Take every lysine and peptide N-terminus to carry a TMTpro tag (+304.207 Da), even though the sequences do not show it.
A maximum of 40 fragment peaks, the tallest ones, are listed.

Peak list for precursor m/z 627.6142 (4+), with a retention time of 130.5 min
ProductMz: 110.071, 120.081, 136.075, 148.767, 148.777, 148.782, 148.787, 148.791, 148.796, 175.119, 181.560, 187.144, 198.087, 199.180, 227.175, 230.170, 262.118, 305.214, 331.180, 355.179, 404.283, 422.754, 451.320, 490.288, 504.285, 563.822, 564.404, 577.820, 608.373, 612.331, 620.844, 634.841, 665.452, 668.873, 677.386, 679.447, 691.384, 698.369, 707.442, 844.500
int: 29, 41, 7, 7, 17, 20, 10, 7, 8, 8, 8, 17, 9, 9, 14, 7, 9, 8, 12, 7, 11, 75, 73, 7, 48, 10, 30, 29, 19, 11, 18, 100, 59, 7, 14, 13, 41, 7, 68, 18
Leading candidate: VFGVHYFNIFNTVTLK (confident)
Modifications: only the fixed ones
Elemental formula: C109[13C]14H185N23[15N]4O28
Monoisotopic mass: 2506.4233 Da
Mass error: +1.7 ppm
Backbone bonds with an ion: 11 of 15
Protein: RecQ-like DNA helicase BLM (BLM, P54132)
Residues: 1232-1247
Neutral mass: 2506.428 Da
Assigned peaks: 110.071 -> immonium H, 120.081 -> immonium F, 136.075 -> immonium Y, 262.118 -> int. FN, 305.214 -> intact tag, 404.283 -> b1, 422.754 -> b5^2+, 451.320 -> y1, 504.285 -> b6^2+, 564.404 -> y2, 577.820 -> b7^2+, 608.373 -> b3, 634.841 -> b8^2+, 665.452 -> y3, 679.447 -> a4, 691.384 -> b9^2+, 707.442 -> b4, 844.500 -> b5

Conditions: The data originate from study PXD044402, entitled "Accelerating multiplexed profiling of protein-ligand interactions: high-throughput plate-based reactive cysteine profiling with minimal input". The biological material was derived from Homo sapiens. The study develops a plate-based, low-input, 18-plex TMT reactive cysteine profiling platform and uses it to screen electrophile libraries and covalent drugs for cysteine engagement in native human cell proteomes. Compound-treated lysates are labelled with a desthiobiotin iodoacetamide probe, multiplexed with TMT, enriched on streptavidin and analysed by LC-MS/MS. Experimental condition: strain: HEK293T; material: cell lysate; extract: DBIA-labelled cysteine peptides, streptavidin enrichment. Proteins were cut into peptides with trypsin. Instrument = Orbitrap Eclipse; fragmentation = HCD.